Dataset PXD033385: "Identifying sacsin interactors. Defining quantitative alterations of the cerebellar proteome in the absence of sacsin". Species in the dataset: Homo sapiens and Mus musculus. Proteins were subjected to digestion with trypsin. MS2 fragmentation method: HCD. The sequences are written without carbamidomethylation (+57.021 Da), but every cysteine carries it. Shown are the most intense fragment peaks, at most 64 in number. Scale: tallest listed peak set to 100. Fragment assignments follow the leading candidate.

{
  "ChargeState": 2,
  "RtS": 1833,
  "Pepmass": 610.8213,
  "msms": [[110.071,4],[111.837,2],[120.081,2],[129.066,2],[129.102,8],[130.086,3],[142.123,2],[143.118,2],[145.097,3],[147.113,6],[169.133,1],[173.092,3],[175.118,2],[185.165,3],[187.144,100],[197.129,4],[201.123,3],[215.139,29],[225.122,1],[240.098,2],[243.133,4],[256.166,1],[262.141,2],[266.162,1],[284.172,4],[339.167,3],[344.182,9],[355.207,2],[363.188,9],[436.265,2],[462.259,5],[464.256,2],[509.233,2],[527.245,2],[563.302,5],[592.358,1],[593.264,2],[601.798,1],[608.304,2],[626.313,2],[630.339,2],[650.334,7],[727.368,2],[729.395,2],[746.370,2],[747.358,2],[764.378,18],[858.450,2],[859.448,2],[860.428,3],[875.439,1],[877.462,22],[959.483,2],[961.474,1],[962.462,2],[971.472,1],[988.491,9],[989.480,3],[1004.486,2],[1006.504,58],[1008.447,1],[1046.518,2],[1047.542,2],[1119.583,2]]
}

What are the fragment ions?
147.113 y1 +K | 262.141 y2 +D | 363.188 y3 +T | 462.259 y4 +V | 563.302 y5 +T | 650.334 y6 +S | 764.378 y7 +N | 877.462 y8 +L | 1006.504 y9 +E | 1119.583 y10 +I | 215.139 b2 +TI | 344.182 b3 +E | 858.450 b8 | 129.102 y1-H2O | 130.086 y1-NH3 | 746.370 y7-H2O | 747.358 y7-NH3 | 859.448 y8-H2O | 860.428 y8-NH3 | 988.491 y9-H2O | 989.480 y9-NH3 | 197.129 b2-H2O | 187.144 a2 | 201.123 internal TV | 225.122 internal IE-H2O | 243.133 internal IE

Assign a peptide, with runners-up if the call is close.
{"TIELNSTVTDK": "99%"}

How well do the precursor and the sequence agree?
The calculated m/z is 610.8221, so the error is -1.3 ppm.

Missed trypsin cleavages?
It has none.